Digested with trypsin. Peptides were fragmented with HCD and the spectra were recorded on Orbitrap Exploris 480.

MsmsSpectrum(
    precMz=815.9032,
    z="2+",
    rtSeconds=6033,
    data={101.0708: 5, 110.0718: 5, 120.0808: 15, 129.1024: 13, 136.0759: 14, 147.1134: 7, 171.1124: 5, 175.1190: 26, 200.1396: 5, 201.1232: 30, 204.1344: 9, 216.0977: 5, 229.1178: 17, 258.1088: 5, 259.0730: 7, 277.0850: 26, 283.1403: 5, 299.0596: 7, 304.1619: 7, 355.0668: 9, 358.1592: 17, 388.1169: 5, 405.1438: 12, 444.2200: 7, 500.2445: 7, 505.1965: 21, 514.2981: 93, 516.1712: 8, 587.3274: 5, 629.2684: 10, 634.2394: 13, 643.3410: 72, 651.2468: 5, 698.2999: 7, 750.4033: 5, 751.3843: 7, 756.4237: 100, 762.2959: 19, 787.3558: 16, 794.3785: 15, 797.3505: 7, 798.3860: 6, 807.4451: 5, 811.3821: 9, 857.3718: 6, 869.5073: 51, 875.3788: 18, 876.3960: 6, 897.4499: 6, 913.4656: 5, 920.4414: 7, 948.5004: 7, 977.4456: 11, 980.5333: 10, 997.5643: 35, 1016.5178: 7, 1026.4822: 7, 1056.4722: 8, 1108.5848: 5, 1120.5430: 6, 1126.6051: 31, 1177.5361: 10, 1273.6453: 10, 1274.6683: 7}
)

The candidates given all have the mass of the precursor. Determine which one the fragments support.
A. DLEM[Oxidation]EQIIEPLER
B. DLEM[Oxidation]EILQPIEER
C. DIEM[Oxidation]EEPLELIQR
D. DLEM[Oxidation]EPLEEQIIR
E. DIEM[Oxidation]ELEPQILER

Best fit: A
Matches among the b and y ions: 15 for A, 10 for B, 8 for C, 8 for D and 9 for E.

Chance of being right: 99%
Ions assigned: 101.0708 = immonium Q; 175.1190 = y1; 201.1232 = a2; 229.1178 = b2; 258.1088 = internal EQ; 259.0730 = internal EM[Oxidation]-H2O; 277.0850 = internal EM[Oxidation]; 304.1619 = y2; 358.1592 = b3; 405.1438 = internal M[Oxidation]EQ; 505.1965 = b4; 514.2981 = y4; 634.2394 = b5; 643.3410 = y5; 698.2999 = b6-CH4SO; 756.4237 = y6; 762.2959 = b6; 811.3821 = b7-CH4SO; 857.3718 = b7-H2O; 869.5073 = y7; 875.3788 = b7; 980.5333 = y8-NH3; 997.5643 = y8; 1126.6051 = y9; 1273.6453 = y10